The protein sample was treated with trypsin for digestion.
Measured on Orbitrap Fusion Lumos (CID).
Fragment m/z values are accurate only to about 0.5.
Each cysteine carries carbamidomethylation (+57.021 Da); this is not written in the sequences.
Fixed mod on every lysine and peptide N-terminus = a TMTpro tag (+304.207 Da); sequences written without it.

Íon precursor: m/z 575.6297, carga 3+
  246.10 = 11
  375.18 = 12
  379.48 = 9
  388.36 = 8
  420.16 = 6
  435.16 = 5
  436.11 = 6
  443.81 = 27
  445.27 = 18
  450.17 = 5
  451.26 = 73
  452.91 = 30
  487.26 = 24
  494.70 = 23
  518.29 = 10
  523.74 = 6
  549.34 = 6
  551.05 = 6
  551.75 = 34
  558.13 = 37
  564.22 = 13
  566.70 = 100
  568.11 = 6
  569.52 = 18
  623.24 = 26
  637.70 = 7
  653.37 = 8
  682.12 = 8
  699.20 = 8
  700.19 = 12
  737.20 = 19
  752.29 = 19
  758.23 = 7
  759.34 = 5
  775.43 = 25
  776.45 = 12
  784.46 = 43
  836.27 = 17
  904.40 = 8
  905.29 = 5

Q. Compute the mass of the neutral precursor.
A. 1723.867 Da, found by subtracting 1.00728 from the m/z and multiplying the difference by 3.

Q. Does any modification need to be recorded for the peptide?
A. No, nothing to report.

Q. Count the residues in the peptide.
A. 10 residues in total.

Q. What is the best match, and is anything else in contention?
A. DGMEVHEGDK (almost certain)

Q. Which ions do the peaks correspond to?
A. b1 420.16 | y5 2+ 445.27 | y1 451.26 | b6 2+ 487.26 | y6 2+ 494.70 | b7 2+ 551.75 | parent-H2O 3+ 569.52 | y3 623.24 | b9 2+ 637.70 | y9 2+ 653.37 | b4 737.20 | y4 752.29 | b5 836.27

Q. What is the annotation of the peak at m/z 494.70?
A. m/z 494.70 corresponds to y6 2+, i.e. the last 6 residues (VHEGDK), charge 2+.

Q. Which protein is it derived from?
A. Titin (TTN, Q8WZ42), residues 2210 to 2219.

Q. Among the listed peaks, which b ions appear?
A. b1, b4, b5, b6, b7 and b9.